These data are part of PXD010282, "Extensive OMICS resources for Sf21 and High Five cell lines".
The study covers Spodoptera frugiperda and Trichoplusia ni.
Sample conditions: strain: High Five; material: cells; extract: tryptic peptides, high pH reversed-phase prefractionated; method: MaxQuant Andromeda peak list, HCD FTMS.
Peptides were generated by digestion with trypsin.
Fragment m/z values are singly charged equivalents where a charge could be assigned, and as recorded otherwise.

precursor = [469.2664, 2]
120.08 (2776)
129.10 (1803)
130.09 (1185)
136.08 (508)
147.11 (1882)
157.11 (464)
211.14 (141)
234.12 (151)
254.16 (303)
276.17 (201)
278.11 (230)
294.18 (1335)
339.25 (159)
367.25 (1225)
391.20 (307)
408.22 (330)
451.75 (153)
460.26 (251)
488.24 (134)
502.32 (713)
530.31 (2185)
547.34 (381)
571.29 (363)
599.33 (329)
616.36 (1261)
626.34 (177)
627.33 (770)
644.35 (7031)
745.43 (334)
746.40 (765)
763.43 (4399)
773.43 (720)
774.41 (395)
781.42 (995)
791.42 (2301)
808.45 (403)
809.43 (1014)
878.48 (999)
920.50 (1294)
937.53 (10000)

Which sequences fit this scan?
RPLYNFK 99%

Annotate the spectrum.
Imm-F = 120.08, y1-H2O+ = 129.10, y1-NH3+ = 130.09, Imm-Y = 136.08, y1+ = 147.11, internal PL = 211.14, b2+ = 254.16, y2-H2O+ = 276.17, internal YN = 278.11, y2+ = 294.18, a3+ = 339.25, b3+ = 367.25, y3-NH3+ = 391.20, y3+ = 408.22, prec-H2O++ = 460.26, a4+ = 502.32, b4+ = 530.31, y4+ = 571.29, a5+ = 616.36, b5-H2O+ = 626.34, b5-NH3+ = 627.33, b5+ = 644.35, a6+ = 763.43, y6+ = 781.42, b6+ = 791.42, prec+ = 937.53

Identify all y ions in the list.
y1, y2, y3, y4 and y6.